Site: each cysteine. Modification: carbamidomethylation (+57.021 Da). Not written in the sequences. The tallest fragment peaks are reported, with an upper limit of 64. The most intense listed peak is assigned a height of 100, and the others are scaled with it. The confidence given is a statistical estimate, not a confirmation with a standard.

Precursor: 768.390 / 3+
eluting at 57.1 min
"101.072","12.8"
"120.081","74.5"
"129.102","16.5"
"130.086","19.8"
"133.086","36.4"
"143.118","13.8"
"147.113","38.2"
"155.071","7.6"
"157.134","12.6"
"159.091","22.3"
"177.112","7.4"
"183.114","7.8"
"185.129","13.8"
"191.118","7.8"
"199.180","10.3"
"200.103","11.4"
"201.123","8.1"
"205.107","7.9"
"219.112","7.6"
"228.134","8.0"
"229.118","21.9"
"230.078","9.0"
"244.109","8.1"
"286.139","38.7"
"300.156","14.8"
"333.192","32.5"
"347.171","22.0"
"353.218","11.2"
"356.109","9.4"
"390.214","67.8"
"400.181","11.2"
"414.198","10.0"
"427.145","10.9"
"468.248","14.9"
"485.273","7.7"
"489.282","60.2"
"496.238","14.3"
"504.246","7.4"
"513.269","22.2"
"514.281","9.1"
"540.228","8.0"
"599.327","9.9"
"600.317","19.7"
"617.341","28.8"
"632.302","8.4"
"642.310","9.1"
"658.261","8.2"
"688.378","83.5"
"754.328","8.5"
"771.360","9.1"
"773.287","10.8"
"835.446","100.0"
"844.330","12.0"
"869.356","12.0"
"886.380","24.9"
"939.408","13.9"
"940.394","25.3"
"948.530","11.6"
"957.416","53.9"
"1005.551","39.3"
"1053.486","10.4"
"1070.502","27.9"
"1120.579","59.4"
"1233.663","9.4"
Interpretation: LADNVEEDALIDGLFAQVGWK - 99%
PTMs: none | Explained intensity: 83% | Bonds covered: 18 of 20
Peak identities:
147.113 y1
333.192 y2
390.214 y3
489.282 y4
617.341 y5
688.378 y6
835.446 y7
948.530 y8
1005.551 y9
1120.579 y10
1233.663 y11
185.129 b2
300.156 b3
414.198 b4
513.269 b5
642.310 b6
886.380 b8
957.416 b9
1070.502 b10
129.102 y1-H2O
130.086 y1-NH3
600.317 y5-NH3
496.238 b5-NH3
754.328 b7-NH3
869.356 b8-NH3
939.408 b9-H2O
940.394 b9-NH3
157.134 a2
485.273 a5
191.118 internal FA-CO
200.103 internal AQ
201.123 internal VE-CO
219.112 internal FA
228.134 internal QV
229.118 internal VE
230.078 internal DN
244.109 internal GW
286.139 internal IDG
347.171 internal FAQ
400.181 internal ADNV
101.072 imm. Q
120.081 imm. F
159.091 imm. W

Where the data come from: Taxon: Methylomonas sp. Sample details: strain: DH-1; material: cells; medium: nitrate mineral salts medium with 20% methane. The peptides result from digestion with trypsin. Spectra from Q Exactive Plus, fragmentation method HCD.